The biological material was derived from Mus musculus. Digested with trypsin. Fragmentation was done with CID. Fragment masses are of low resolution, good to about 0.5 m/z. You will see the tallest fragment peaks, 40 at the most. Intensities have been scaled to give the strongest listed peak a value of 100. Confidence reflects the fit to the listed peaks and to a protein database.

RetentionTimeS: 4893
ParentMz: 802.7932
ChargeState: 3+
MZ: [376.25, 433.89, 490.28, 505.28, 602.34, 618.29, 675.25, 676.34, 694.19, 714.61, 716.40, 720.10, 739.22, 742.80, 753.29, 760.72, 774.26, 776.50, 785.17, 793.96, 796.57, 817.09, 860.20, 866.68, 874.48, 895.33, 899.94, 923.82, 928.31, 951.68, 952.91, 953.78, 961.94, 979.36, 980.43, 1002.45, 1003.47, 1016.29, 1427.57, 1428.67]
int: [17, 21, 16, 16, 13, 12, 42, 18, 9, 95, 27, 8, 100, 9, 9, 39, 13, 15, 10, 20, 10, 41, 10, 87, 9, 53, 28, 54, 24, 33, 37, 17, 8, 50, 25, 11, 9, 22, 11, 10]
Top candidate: (tmt)-AEEGHLIPQSLDLVGLEK(tmt)
P(correct): 0.99
Mods: a TMT 6/10/11-plex tag on the N-terminus and a TMT 6/10/11-plex tag on K18; Elemental formula: C102[13C]8H182N24[15N]2O33; Error: +0.2 ppm; Explained intensity: 62%; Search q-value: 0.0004; Protein: Tyrosyl-DNA phosphodiesterase 2 (Tdp2, Q9JJX7); Organism: Mus musculus; Neutral mass: 2405.358 Da; Stretches of unproven order: A1-H5, P8-L11
Peak annotations: y1 at 376.25 | b6²⁺ at 433.89 | b7²⁺ at 490.28 | y2 at 505.28 | y3 at 618.29 | y4 at 675.25 | y4 iso1 at 676.34 | b11-H2O²⁺ or b11-NH3²⁺ at 694.19 | y11²⁺ at 714.61 | b5 at 753.29 | b12²⁺ at 760.72 | y5 at 774.26 | b13²⁺ at 817.09 | b14²⁺ at 866.68 | b15²⁺ at 895.33 | b16²⁺ at 951.68 | b7 at 979.36 | b7 iso1 at 980.43 | y7 at 1002.45 | b17²⁺ at 1016.29 | y11 at 1427.57 | y11 iso1 at 1428.67